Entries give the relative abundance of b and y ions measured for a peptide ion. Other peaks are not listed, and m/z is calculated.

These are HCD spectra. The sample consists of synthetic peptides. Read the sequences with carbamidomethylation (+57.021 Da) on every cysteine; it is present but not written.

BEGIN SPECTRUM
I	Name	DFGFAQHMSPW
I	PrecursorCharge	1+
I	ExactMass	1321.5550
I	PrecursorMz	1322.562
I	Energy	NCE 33
205.097 = 5 y1
263.103 = 6 b2
302.150 = 16 y2
320.124 = 28 b3
389.182 = 16 y3
467.193 = 25 b4
520.222 = 6 y4
538.230 = 30 b5
657.281 = 30 y5
666.288 = 22 b6
785.340 = 16 y6
803.347 = 100 b7
856.377 = 4 y7
934.388 = 55 b8
1021.420 = 50 b9
1118.472 = 3 b10
END SPECTRUM

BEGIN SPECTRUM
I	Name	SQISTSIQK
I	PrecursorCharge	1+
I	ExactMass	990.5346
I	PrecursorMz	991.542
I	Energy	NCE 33
147.113 = 5 y1
216.098 = 100 b2
275.171 = 24 y2
329.182 = 49 b3
388.255 = 26 y3
416.214 = 20 b4
475.287 = 43 y4
517.262 = 10 b5
576.335 = 24 y5
604.294 = 9 b6
663.367 = 50 y6
776.451 = 22 y7
END SPECTRUM

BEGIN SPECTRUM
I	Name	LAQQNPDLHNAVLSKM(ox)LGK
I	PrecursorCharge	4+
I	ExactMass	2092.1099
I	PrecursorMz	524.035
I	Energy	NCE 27
147.113 = 17 y1
185.128 = 71 b2
204.134 = 5 y2
313.187 = 19 b3
340.194 = 6 y6^2+
396.736 = 9 y7^2+
405.229 = 8 y11^3+
441.246 = 11 b4
442.924 = 57 y12^3+
464.254 = 13 y4
481.266 = 9 y13^3+
513.617 = 86 y14^3+
538.810 = 12 y10^2+
551.631 = 52 y15^3+
555.289 = 18 b5
594.317 = 40 y16^3+
601.799 = 12 b11^2+
607.340 = 29 y11^2+
637.004 = 48 y17^3+
649.675 = 13 b18^3+
660.683 = 68 y18^3+
663.882 = 42 y12^2+
679.381 = 28 y6
721.395 = 15 y13^2+
767.368 = 11 b7
769.922 = 100 y14^2+
792.465 = 30 y7
826.943 = 58 y15^2+
890.972 = 28 y16^2+
962.570 = 5 y9
END SPECTRUM

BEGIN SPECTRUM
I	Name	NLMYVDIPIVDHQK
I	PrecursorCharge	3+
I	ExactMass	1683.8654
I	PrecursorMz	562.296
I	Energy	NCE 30
147.113 = 3 y1
228.134 = 24 b2
275.171 = 2 y2
359.175 = 15 b3
412.230 = 12 y3
418.735 = 28 y7^2+
475.277 = 5 y8^2+
522.238 = 4 b4
527.257 = 9 y4
532.790 = 2 y9^2+
582.325 = 4 y10^2+
621.307 = 1 b5
626.326 = 20 y5
663.856 = 5 y11^2+
729.376 = 7 y12^2+
736.333 = 4 b6
739.410 = 12 y6
785.919 = 1 y13^2+
836.462 = 100 y7
949.547 = 8 y8
1064.573 = 16 y9
1163.642 = 8 y10
END SPECTRUM

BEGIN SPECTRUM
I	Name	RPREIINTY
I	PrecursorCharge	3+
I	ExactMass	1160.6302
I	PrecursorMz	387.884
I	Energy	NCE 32
182.081 = 66 y1
205.635 = 3 b3^2+
254.161 = 4 b2
270.156 = 74 b4^2+
283.129 = 8 y2
326.698 = 56 b5^2+
383.240 = 42 b6^2+
410.262 = 3 b3
440.262 = 100 b7^2+
490.785 = 7 b8^2+
539.305 = 2 b4
652.389 = 6 b5
765.473 = 3 b6
879.516 = 4 b7
END SPECTRUM

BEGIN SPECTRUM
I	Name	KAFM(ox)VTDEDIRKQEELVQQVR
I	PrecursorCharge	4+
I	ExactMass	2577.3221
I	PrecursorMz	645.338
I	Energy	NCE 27
175.119 = 27 y1
200.139 = 8 b2
265.656 = 5 y4^2+
274.187 = 10 y2
315.190 = 9 y5^2+
347.208 = 3 b3
402.246 = 27 y3
494.243 = 4 b4
509.298 = 55 y12^3+
530.305 = 100 y4
569.951 = 8 b14^3+
590.655 = 23 y14^3+
593.312 = 7 b5
612.965 = 8 b15^3+
629.373 = 68 y5
650.659 = 28 b16^3+
683.682 = 14 b17^3+
694.359 = 7 b6
695.703 = 5 y17^3+
725.872 = 6 b12^2+
742.457 = 20 y6
744.714 = 9 y18^3+
793.737 = 13 y19^3+
809.386 = 12 b7
817.416 = 21 y20^3+
820.958 = 7 y13^2+
854.422 = 5 b14^2+
871.500 = 7 y7
885.479 = 8 y14^2+
918.943 = 10 b15^2+
942.992 = 14 y15^2+
975.485 = 23 b16^2+
993.516 = 10 y16^2+
1043.050 = 7 y17^2+
1053.456 = 18 b9
END SPECTRUM

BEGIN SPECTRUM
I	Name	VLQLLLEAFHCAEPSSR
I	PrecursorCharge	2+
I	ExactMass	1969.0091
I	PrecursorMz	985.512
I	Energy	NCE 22
341.218 = 18 b3
446.236 = 100 y4
454.302 = 20 b4
567.386 = 34 b5
575.278 = 15 y5
646.315 = 18 y6
680.471 = 19 b6
806.346 = 59 y7
809.513 = 17 b7
879.436 = 24 y15^2+
880.550 = 21 b8
943.405 = 60 y8
1027.619 = 24 b9
1090.474 = 59 y9
1161.511 = 48 y10
1164.678 = 26 b10
1290.553 = 48 y11
1324.708 = 19 b11
1403.637 = 24 y12
1524.788 = 64 b13
END SPECTRUM

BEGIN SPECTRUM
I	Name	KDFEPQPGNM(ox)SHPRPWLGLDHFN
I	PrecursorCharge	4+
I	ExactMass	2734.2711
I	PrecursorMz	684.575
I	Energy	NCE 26
133.061 = 48 y1
244.129 = 47 b2
280.129 = 53 y2
309.150 = 8 b5^2+
373.179 = 20 b6^2+
391.198 = 17 b3
417.188 = 26 y3
520.240 = 100 b4
532.215 = 8 y4
549.772 = 5 y9^2+
580.756 = 4 b10^2+
617.293 = 26 b5
631.965 = 5 y16^3+
664.316 = 23 y17^3+
676.349 = 44 y11^2+
702.321 = 16 y6
707.002 = 5 y18^3+
735.362 = 3 b19^3+
739.353 = 7 y19^3+
744.878 = 6 y12^2+
745.352 = 64 b6
788.394 = 21 y13^2+
815.405 = 5 y7
842.404 = 6 b7
995.971 = 10 y17^2+
END SPECTRUM

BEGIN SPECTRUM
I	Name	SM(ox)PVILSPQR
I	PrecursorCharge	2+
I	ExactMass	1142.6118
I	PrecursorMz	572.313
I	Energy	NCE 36
175.119 = 5 y1
235.075 = 21 b2
332.127 = 1 b3
400.230 = 9 y3
431.196 = 4 b4
455.279 = 4 y8^2+
487.262 = 21 y4
600.346 = 34 y5
713.430 = 55 y6
812.499 = 13 y7
909.552 = 100 y8
END SPECTRUM

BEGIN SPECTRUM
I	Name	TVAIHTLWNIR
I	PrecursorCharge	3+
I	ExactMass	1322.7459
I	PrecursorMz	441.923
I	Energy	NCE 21
175.119 = 1 y1
201.123 = 19 b2
272.160 = 1 b3
288.203 = 1 y2
294.666 = 1 y4^2+
312.179 = 1 b6^2+
401.732 = 1 y6^2+
402.246 = 3 y3
461.761 = 4 b8^2+
470.262 = 20 y7^2+
522.303 = 1 b5
526.804 = 5 y8^2+
562.322 = 100 y9^2+
588.325 = 8 y4
611.856 = 12 y10^2+
623.351 = 1 b6
701.409 = 4 y5
802.457 = 7 y6
939.516 = 2 y7
END SPECTRUM

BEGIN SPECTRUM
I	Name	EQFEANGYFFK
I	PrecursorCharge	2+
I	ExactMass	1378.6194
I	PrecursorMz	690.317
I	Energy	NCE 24
147.113 = 20 y1
258.108 = 61 b2
294.181 = 29 y2
405.177 = 9 b3
423.711 = 1 y7^2+
441.250 = 30 y3
534.219 = 3 b4
561.766 = 29 y9^2+
604.313 = 9 y4
605.257 = 2 b5
625.796 = 3 y10^2+
661.334 = 38 y5
719.299 = 1 b6
775.377 = 62 y6
846.414 = 100 y7
939.384 = 1 b8
975.457 = 60 y8
1122.526 = 99 y9
END SPECTRUM